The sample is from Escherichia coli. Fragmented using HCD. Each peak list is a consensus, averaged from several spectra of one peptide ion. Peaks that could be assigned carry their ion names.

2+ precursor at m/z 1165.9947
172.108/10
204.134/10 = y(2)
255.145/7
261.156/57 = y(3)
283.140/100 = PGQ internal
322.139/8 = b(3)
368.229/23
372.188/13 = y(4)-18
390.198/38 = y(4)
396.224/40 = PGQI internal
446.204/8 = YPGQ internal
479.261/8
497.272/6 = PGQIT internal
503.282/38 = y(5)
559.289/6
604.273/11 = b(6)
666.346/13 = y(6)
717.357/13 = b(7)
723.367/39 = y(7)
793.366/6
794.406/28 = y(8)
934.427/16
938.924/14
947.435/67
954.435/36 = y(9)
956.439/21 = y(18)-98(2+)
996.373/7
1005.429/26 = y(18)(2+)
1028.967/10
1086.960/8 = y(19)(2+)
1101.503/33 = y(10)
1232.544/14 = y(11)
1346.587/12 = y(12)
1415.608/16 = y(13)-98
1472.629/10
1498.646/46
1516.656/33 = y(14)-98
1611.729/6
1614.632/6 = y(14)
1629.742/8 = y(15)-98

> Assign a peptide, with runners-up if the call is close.
1) SAYPGQITS[Phospho]NMFC[Carbamidomethyl]AGYLEGGK | very likely, 85%
2) SAYPGQIT[Phospho]SNMFC[Carbamidomethyl]AGYLEGGK | long shot, 15%
The site of the modification is ambiguous.

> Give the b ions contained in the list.
b3, b6 and b7.

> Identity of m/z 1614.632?
It is y(14) at m/z 1614.632: the last 14 residues (TSNMFCAGYLEGGK), charge 1+.